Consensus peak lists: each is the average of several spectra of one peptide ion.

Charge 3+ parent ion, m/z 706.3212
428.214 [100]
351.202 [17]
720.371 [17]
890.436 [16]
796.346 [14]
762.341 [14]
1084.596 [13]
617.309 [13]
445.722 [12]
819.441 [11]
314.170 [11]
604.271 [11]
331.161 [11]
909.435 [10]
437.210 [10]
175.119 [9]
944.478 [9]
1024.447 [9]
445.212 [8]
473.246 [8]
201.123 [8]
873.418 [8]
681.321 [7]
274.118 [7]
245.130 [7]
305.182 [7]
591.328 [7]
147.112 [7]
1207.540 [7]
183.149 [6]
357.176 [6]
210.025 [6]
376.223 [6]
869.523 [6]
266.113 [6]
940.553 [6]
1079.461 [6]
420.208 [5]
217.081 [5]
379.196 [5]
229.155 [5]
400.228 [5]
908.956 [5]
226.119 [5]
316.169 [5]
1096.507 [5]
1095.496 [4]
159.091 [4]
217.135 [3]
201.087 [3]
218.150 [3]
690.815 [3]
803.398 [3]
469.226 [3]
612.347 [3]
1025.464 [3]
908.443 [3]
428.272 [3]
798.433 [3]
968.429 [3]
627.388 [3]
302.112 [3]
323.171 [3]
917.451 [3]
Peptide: KYRPETDMADLDN[Deamidated]FDSAK
Posterior probability: 90%
Modified residues: deamidation on N13
Matched intensity: 17%
Annotated peaks:
* 890.436 = b7
* 445.722 = b7²⁺
* 604.271 = b10²⁺
* 437.210 = b7-NH3²⁺
* 201.123 = y2-NH3
* 305.182 = y3
* 147.112 = y1
* 1207.540 = b10
* 1079.461 = y10-NH3
* 420.208 = y4
* 218.150 = y2

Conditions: Origin (species): Escherichia coli. Precursors were fragmented using HCD.